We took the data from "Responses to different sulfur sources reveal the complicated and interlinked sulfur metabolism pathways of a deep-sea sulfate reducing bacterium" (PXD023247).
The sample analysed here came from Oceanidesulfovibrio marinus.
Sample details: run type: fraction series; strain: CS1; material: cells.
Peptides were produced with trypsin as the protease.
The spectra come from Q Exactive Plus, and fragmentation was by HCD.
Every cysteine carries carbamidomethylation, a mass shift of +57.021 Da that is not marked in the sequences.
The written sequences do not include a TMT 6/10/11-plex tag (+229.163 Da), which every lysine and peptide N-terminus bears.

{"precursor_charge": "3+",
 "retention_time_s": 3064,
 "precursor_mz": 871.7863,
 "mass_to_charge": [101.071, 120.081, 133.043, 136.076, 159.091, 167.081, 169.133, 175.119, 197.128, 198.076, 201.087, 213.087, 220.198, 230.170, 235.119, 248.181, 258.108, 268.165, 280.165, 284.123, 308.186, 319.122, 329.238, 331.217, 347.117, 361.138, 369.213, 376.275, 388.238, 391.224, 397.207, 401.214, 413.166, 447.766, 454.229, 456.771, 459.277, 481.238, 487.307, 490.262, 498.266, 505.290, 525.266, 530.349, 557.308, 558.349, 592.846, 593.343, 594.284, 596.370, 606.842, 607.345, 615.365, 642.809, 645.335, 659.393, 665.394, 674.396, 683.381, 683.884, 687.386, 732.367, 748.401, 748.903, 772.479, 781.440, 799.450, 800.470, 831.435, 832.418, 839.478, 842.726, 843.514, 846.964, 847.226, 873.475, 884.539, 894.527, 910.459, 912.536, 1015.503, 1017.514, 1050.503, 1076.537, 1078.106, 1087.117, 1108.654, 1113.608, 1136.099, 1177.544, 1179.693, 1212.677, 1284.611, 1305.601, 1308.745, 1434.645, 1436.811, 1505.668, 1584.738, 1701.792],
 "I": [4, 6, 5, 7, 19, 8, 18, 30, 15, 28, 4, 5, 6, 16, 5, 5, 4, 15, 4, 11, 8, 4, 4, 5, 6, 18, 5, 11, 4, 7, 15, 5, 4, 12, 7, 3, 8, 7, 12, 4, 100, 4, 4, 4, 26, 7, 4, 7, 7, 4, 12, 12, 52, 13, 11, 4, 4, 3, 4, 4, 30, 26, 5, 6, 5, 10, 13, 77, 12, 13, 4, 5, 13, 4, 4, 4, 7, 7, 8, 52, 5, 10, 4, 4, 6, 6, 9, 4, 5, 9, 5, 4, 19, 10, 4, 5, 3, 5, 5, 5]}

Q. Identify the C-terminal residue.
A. Arginine [R].

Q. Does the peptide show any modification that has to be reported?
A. No.

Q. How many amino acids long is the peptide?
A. Number of residues: 22.

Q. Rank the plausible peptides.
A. ASVQPSLPVAEGACWVSFPPER
Est. probability: 0.99

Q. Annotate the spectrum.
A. {"101.07": "Imm-Q", "120.08": "Imm-F", "133.04": "Imm-C(cam)", "159.09": "Imm-W", "175.12": "y1", "230.17": "tag ion", "258.11": "int. AEG", "268.17": "int. PVA", "388.24": "b2", "397.21": "int. PVAE", "401.21": "y3", "454.23": "int. PVAEG", "481.24": "y4-17", "487.31": "b3", "498.27": "y4", "525.27": "int. PVAEGA", "615.37": "b4", "645.34": "y5", "732.37": "y6", "781.44": "b6-18", "799.45": "b6", "831.44": "y7", "884.54": "a7", "894.53": "b7-18", "912.54": "b7", "1017.51": "y8", "1108.65": "b9", "1177.54": "y9", "1179.69": "b10", "1305.60": "y11", "1308.75": "b11", "1434.65": "y12", "1701.79": "y15"}

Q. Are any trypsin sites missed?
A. The peptide contains none.

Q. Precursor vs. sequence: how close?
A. +4.2 ppm, based on a calculated m/z of 871.7826.